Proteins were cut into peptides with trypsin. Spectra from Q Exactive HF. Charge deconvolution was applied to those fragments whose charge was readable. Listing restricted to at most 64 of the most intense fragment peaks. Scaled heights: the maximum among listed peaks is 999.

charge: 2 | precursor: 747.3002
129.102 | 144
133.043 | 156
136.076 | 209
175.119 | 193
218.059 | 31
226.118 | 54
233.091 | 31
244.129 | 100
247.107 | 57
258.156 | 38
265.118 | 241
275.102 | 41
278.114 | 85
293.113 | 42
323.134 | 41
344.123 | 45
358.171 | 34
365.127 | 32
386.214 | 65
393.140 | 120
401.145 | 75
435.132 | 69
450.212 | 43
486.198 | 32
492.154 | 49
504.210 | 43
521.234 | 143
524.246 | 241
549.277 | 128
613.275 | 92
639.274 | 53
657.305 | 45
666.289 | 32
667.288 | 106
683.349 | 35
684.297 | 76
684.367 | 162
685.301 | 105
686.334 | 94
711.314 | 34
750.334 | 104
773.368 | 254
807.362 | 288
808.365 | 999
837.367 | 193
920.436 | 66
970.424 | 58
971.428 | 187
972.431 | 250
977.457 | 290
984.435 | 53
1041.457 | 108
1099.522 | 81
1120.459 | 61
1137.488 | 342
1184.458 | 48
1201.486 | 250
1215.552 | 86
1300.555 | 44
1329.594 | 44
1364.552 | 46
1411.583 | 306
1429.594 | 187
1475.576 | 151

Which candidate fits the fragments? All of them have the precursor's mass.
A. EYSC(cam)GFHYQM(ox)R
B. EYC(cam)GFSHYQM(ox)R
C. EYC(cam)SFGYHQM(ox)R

Answer: B
b and y ion matches: 7 for A, 11 for B and 9 for C.

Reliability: 99%
What each peak is: 133.043 imm C(cam); 136.076 imm Y; 175.119 y1; 258.156 y2-64; 265.118 a2; 275.102 b2-18; 293.113 b2; 365.127 C(cam)GF internal; 386.214 y3-64; 435.132 b3-18; 450.212 y3; 492.154 b4-18; 521.234 y8^2+; 549.277 y4-64; 613.275 y4; 686.334 y5-64; 750.334 y5; 773.368 y6-64; 837.367 y6; 920.436 y7-64; 977.457 y8-64; 984.435 y7; 1041.457 y8; 1137.488 y9-64; 1184.458 y9-17; 1201.486 y9; 1300.555 y10-64; 1364.552 y10